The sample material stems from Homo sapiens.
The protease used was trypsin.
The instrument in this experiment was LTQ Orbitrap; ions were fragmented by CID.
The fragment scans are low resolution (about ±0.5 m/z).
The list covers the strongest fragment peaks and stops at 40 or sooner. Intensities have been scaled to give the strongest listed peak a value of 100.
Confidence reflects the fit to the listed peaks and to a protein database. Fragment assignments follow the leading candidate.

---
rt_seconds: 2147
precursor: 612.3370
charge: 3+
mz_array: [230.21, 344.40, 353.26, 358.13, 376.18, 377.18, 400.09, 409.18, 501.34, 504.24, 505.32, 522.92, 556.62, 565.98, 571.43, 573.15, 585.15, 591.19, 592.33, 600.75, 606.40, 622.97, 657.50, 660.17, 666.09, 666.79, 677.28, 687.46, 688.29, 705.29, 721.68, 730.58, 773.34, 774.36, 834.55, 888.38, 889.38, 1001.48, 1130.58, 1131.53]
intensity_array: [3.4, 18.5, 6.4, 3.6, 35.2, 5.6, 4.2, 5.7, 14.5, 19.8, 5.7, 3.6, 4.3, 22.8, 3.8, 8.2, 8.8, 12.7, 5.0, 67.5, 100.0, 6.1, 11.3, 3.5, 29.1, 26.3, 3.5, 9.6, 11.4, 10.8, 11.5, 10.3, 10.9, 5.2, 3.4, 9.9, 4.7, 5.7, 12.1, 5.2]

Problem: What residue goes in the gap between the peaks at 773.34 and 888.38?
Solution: gap=115.04; residue=aspartate (D); residue mass=115.03

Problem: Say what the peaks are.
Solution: 606.40 is p-H2O^3 | 376.18 is y1 | 666.09 is b10^2 | 565.98 is b8^2 | 504.24 is y2 | 501.34 is b7^2 | 591.19 is y3 | 1130.58 is b8 | 688.29 is y4-NH3 | 657.50 is b10-H2O^2 | 773.34 is b5 | 705.29 is y4 | 730.58 is b11^2 | 888.38 is b6 | 573.15 is b3 | 353.26 is y4^2 | 505.32 is y2 isotope | 1001.48 is b7 | 1131.53 is b8 isotope | 774.36 is b5 isotope | 592.33 is y3 isotope | 889.38 is b6 isotope | 556.62 is b8-H2O^2 | 358.13 is y1-H2O | 522.92 is y7-H2O^2 | 660.17 is b4 | 834.55 is y5

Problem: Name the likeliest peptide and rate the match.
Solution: [TMT6plex]-M[Oxidation]PVSIDLENSQK[TMT6plex]
Match confidence: firm
Other possibilities: none close

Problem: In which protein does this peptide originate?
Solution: Msx2-interacting protein (SPEN, Q96T58), residues 2625 to 2636.

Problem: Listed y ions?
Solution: y1, y2, y3, y4 and y5.

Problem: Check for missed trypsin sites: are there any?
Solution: There are none.

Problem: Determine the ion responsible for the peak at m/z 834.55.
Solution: The signal at m/z 834.55 is annotated y5: the last 5 residues (ENSQK), charge 1+.